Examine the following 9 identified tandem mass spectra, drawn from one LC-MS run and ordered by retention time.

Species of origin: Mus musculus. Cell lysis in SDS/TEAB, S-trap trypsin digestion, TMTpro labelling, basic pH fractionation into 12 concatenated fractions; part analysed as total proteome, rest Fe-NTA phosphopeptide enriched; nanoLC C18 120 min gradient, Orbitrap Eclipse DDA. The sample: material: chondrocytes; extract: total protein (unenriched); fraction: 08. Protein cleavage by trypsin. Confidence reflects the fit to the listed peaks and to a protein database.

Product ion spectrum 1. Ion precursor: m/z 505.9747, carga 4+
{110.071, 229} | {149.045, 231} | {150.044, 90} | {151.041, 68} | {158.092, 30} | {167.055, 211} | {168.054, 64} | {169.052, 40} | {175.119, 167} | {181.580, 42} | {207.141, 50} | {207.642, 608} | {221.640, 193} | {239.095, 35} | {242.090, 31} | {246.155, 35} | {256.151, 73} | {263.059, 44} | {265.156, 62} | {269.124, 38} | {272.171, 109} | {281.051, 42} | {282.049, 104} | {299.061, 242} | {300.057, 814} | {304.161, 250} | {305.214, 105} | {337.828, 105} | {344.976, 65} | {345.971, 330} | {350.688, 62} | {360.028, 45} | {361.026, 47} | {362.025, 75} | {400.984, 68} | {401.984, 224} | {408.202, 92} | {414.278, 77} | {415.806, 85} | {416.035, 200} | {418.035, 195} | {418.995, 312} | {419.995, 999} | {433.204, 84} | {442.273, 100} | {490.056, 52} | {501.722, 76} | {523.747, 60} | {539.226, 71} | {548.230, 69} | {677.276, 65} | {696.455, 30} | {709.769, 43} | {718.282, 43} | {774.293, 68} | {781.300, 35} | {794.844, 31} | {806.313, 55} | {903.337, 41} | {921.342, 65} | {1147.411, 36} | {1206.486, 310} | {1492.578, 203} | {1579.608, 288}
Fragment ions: 175.119 (y1 +R), 304.161 (y2 +E), 433.204 (y3 +E), 548.230 (y4 +D), 677.276 (y5 +E), 806.313 (y6 +E), 921.342 (y7 +D), 539.226 (y8++ +R), 1206.486 (y9 +E), 718.282 (y11++ +ND), 1492.578 (y12 +G), 1579.608 (y13 +S), 442.273 (b1 +(tmtpro)-H), 221.640 (b1++), 265.156 (b2++ +S), 350.688 (b4++ +GN), 408.202 (b5++ +D), 794.844 (b11++), 158.092 (y1-NH3), 903.337 (y7-H2O), 709.769 (y11-NH3++), 781.300 (y13-H2O++), 256.151 (b2-H2O++), 414.278 (a1), 501.722 (parent-NH3++++), 110.071 (imm H), 305.214 (intact tag)
Putative peptide: (tmtpro)-HSGNDERDEEDEER (99%)

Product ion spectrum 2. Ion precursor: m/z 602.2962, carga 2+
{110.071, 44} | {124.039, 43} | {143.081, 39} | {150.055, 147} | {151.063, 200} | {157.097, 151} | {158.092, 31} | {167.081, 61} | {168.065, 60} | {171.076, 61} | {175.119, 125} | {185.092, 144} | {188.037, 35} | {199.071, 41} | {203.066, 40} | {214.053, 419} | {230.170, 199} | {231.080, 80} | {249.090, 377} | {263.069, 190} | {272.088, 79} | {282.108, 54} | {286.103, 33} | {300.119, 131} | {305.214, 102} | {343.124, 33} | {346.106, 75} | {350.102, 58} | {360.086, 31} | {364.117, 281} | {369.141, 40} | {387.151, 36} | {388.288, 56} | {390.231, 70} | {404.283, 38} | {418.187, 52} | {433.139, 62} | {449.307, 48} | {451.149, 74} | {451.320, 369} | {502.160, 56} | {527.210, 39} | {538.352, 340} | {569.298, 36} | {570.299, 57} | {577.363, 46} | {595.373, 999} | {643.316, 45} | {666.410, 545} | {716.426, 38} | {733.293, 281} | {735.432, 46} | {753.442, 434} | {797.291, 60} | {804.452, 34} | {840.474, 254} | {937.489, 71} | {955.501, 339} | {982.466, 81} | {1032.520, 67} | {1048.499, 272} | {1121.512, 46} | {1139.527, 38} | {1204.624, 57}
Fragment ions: 451.320 (y1 +K(tmtpro)), 538.352 (y2 +S), 595.373 (y3 +G), 666.410 (y4 +A), 753.442 (y5 +S), 840.474 (y6 +S), 955.501 (y7 +D), 249.090 (b2 +TM(ox)), 364.117 (b3 +D), 451.149 (b4 +S), 577.363 (y3-H2O), 735.432 (y5-H2O), 937.489 (y7-H2O), 185.092 (b2-CH4SO), 231.080 (b2-H2O), 300.119 (b3-CH4SO), 346.106 (b3-H2O), 387.151 (b4-CH4SO), 433.139 (b4-H2O), 570.299 (parent-CH4SO++), 203.066 (int. DS), 263.069 (int. M(ox)D), 350.102 (int. M(ox)DS), 305.214 (intact tag)
Putative peptide: TM(ox)DSSAGSK(tmtpro) (99%)

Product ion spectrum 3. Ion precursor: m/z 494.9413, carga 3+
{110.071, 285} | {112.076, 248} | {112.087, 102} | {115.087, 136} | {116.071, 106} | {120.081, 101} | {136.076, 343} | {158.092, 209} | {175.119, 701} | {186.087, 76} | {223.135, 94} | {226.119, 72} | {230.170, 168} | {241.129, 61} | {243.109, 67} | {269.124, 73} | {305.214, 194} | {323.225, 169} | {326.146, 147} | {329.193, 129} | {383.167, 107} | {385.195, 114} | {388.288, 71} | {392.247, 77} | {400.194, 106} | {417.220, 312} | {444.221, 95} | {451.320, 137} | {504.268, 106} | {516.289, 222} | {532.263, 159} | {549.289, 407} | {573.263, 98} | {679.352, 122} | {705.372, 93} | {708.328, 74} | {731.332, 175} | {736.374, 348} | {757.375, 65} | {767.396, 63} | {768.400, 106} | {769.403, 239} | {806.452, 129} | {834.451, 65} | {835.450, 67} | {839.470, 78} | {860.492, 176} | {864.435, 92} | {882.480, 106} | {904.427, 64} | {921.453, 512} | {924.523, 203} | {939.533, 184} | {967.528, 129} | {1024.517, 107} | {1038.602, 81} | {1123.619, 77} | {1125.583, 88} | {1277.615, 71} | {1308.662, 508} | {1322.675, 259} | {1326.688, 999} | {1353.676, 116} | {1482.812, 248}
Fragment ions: 175.119 (y1 +R), 417.220 (y4 +GGQ), 516.289 (y5 +V), 679.352 (y6 +Y), 736.374 (y7 +G), 864.435 (y8 +Q), 921.453 (y9 +G), 392.247 (b1 +(tmtpro)-S), 967.528 (b6), 1123.619 (b8 +VG), 158.092 (y1-NH3), 400.194 (y4-NH3), 904.427 (y9-NH3), 939.533 (a6), 1482.812 (parent), 243.109 (int. GQG), 112.087 (imm R-NH3), 136.076 (imm Y), 305.214 (intact tag)
Putative peptide: (tmtpro)-SR(me)GQGYVGGQR (90%)

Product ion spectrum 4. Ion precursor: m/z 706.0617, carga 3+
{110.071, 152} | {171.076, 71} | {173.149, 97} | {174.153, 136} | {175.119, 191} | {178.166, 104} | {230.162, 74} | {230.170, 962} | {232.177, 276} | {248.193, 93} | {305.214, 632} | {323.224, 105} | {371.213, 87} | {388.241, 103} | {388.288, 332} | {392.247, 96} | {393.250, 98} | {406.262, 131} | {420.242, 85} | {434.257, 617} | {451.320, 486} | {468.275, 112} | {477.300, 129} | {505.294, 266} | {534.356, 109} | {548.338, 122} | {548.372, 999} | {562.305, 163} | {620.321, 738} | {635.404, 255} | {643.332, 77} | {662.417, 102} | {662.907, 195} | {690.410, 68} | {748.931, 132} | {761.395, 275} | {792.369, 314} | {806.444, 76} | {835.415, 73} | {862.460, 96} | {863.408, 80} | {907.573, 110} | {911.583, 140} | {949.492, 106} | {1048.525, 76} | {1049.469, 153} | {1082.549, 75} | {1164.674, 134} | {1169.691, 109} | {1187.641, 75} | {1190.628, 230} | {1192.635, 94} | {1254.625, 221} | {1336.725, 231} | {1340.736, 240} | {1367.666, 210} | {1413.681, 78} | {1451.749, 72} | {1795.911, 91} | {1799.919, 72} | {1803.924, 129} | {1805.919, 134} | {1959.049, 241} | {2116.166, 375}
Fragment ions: 451.320 (y1 +K(tmtpro)), 548.372 (y2 +P), 635.404 (y3 +S), 534.356 (y4++ +K(tmtpro)), 662.907 (y7++ +AGE), 748.931 (y9++ +GD), 806.444 (y10++ +N(deam)), 434.257 (b1 +(tmtpro)-E), 505.294 (b2 +A), 620.321 (b3 +N(deam)), 792.369 (b5 +GD), 863.408 (b6 +A), 1049.469 (b8 +GE), 406.262 (a1), 477.300 (a2), 835.415 (a6), 2116.166 (parent), 690.410 (int. AGEK(tmtpro)), 305.214 (intact tag)
Putative peptide: (tmtpro)-EAN(deam)GDAGEK(tmtpro)SPK(tmtpro) (99%)

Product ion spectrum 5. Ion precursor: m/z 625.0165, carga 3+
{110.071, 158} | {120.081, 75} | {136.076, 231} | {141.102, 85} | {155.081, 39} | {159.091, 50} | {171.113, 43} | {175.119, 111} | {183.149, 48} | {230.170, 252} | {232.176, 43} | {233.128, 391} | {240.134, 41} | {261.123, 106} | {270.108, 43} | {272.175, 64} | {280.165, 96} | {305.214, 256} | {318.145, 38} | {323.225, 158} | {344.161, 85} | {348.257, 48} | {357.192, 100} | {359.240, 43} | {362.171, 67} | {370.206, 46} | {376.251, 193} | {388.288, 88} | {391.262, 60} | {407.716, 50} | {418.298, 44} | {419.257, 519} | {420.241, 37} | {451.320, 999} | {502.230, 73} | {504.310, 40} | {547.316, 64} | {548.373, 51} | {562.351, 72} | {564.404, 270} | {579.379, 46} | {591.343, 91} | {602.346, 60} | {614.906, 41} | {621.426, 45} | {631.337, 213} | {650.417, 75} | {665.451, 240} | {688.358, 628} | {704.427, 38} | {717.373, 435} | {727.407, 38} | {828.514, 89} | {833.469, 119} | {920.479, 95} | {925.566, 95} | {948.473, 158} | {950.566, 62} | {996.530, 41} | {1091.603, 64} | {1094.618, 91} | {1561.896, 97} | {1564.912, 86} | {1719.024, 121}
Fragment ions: 451.320 (y1 +K(tmtpro)), 564.404 (y2 +L), 665.451 (y3 +T), 828.514 (y4 +Y), 925.566 (y5 +P), 419.257 (b1 +(tmtpro)-N), 631.337 (b3 +PN(deam)), 688.358 (b4 +G), 948.473 (b6 +PY), 391.262 (a1), 920.479 (a6), 155.081 (int. GP), 233.128 (int. PY-CO), 261.123 (int. PY), 270.108 (int. PN(deam)G), 318.145 (int. GPY), 344.161 (int. PYT-H2O), 362.171 (int. PYT), 136.076 (imm Y), 305.214 (intact tag)
Putative peptide: (tmtpro)-NPN(deam)GPYPYTLK(tmtpro) (90%)

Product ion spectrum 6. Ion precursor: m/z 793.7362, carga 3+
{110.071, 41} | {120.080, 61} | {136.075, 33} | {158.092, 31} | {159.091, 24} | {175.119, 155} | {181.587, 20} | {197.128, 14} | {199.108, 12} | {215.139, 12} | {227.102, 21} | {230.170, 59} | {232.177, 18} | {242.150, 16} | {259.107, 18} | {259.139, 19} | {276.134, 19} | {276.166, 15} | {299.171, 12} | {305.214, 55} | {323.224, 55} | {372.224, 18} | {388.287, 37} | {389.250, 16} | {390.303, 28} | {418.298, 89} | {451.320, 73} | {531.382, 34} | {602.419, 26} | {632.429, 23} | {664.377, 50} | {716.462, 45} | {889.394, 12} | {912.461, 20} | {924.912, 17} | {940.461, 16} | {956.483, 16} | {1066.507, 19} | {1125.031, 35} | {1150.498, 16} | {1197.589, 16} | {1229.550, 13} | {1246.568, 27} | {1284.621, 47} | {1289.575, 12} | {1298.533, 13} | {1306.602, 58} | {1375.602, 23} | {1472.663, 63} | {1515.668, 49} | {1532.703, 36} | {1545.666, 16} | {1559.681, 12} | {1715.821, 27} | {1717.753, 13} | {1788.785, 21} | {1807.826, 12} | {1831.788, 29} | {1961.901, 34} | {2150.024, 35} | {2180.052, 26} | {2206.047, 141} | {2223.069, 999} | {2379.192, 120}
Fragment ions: 175.119 (y1 +R), 276.166 (y2 +T), 389.250 (y3 +L), 664.377 (y5 +FQ), 956.483 (y7 +YE), 1197.589 (y10 +GPS), 1284.621 (y11 +S), 1532.703 (y13 +PE(na)), 889.394 (y15++ +NM), 924.912 (y16++ +A), 1961.901 (y17 +I), 418.298 (b1 +(tmtpro)-L), 531.382 (b2 +I), 602.419 (b3 +A), 716.462 (b4 +N), 1715.821 (b13), 158.092 (y1-NH3), 259.139 (y2-NH3), 372.224 (y3-NH3), 1515.668 (y13-NH3), 1831.788 (y16-NH3), 390.303 (a1), 2379.192 (parent), 299.171 (int. IAN), 120.080 (imm F), 136.075 (imm Y), 305.214 (intact tag)
Putative peptide: (tmtpro)-LIANMPESGPSYEFQLTR and a sodium ion in place of a proton (+21.982 Da), position not fixed by the fragments (90%)

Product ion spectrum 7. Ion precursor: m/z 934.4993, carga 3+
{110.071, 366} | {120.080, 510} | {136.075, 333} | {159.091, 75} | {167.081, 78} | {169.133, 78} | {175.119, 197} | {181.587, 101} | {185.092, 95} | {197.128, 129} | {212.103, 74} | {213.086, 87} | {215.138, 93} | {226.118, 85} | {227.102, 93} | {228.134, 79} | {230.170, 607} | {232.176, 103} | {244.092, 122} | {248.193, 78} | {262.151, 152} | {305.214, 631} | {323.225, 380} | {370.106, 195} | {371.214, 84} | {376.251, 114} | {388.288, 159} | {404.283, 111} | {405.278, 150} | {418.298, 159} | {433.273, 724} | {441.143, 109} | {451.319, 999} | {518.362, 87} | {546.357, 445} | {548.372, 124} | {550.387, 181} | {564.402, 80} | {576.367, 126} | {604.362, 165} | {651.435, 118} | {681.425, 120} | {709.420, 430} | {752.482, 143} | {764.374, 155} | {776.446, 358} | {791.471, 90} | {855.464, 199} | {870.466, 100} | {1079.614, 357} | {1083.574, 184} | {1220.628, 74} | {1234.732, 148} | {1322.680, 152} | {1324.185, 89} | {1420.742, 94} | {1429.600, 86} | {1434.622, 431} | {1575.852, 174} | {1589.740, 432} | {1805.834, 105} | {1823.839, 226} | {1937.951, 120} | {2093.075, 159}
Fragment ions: 451.319 (y1 +K(tmtpro)), 550.387 (y2 +V), 651.435 (y3 +T), 752.482 (y4 +T), 1575.852 (y11), 2093.075 (y16), 433.273 (b1 +(tmtpro)-Q), 546.357 (b2 +L), 709.420 (b3 +Y), 1589.740 (b11), 1823.839 (b13 +FS), 1805.834 (b13-H2O), 405.278 (a1), 518.362 (a2), 681.425 (a3), 197.128 (int. LT-H2O), 215.138 (int. LT), 227.102 (int. PE), 120.080 (imm F), 136.075 (imm Y), 305.214 (intact tag)
Putative peptide: (tmtpro)-QLYPESGFPEDFSILTTVK(tmtpro), carrying a sodium ion in place of a proton (+21.982 Da) at an undetermined site (90%)

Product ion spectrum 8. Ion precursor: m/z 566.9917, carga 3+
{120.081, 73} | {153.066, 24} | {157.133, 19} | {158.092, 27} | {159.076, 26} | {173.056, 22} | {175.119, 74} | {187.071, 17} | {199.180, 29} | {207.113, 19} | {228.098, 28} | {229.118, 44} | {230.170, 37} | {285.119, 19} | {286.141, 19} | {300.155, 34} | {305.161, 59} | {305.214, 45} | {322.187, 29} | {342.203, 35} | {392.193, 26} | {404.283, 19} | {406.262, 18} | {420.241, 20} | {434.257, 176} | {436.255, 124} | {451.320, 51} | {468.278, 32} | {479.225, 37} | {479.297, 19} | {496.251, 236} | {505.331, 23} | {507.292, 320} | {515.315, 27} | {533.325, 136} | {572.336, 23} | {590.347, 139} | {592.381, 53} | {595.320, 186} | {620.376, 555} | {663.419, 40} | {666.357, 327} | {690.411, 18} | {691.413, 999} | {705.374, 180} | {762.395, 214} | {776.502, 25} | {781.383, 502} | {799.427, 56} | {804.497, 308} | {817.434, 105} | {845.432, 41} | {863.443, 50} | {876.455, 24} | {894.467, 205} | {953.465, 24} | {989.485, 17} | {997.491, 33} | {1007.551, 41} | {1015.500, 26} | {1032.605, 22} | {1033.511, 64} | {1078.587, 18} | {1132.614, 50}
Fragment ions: 175.119 (y1 +R), 322.187 (y2 +F), 496.251 (y4 +SS), 595.320 (y5 +V), 666.357 (y6 +A), 781.383 (y7 +D), 894.467 (y8 +L), 1007.551 (y9 +L), 1078.587 (y10 +A), 436.255 (b1 +(tmtpro)-M), 507.292 (b2 +A), 620.376 (b3 +L), 691.413 (b4 +A), 804.497 (b5 +L), 1032.605 (b7 +LD), 158.092 (y1-NH3), 305.161 (y2-NH3), 392.193 (y3-NH3), 479.225 (y4-NH3), 876.455 (y8-H2O), 479.297 (a2), 592.381 (a3), 663.419 (a4), 776.502 (a5), 159.076 (int. DA-CO), 187.071 (int. DA), 229.118 (int. LD), 286.141 (int. DAV), 300.155 (int. LDA), 342.203 (int. LLD), 120.081 (imm F), 305.214 (intact tag)
Putative peptide: (tmtpro)-MALALLDAVSSFR at M+1 (99%)

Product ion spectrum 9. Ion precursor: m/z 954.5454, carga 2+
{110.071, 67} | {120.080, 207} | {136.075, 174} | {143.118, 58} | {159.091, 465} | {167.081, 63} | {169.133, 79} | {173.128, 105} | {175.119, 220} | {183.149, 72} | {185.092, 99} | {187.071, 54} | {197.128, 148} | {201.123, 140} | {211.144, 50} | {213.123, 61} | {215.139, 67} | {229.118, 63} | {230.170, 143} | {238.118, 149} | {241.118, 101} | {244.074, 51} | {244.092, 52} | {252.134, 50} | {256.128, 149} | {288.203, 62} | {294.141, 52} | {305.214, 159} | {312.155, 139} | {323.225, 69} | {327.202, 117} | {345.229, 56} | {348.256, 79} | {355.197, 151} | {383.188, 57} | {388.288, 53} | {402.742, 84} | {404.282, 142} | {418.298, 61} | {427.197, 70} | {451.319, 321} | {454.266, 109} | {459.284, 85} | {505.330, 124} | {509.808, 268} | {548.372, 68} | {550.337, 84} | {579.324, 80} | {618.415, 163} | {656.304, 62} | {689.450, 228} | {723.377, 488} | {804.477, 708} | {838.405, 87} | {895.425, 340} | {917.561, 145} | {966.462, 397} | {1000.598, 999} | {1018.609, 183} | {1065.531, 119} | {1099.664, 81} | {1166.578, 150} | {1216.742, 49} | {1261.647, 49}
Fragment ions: 404.282 (b1 +(tmtpro)-V), 505.330 (b2 +T), 618.415 (b3 +L), 689.450 (b4 +A), 804.477 (b5 +D), 917.561 (b6 +I), 1018.609 (b7 +T), 1216.742 (b9 +VV), 1000.598 (b7-H2O), 1099.664 (b8-H2O), 159.091 (imm W), 305.214 (intact tag)
Putative peptide: (tmtpro)-VTLADITVVC(cam)TLLW (99%)